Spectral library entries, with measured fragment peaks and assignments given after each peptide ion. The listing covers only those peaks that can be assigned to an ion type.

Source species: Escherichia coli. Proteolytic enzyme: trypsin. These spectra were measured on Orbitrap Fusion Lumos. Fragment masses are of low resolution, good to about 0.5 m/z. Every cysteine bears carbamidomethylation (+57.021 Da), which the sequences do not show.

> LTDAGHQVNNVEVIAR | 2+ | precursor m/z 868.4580
1141.58; I=100 y10 / 1013.54; I=98 y9 / 914.48; I=91 y8
175.18; I=44 y1 / 458.32; I=31 y4 / 595.24; I=26 b6
359.24; I=23 y3 / 723.27; I=23 b7 / 312.15; I=17 b3-H2O
187.12; I=16 a2 / 1335.59; I=16 y12 / 1278.75; I=14 y11
330.07; I=14 b3 / 587.24; I=12 y5 / 215.10; I=11 b2
1336.58; I=11 y12 isotope / 246.21; I=9 y2
Est. probability: 99%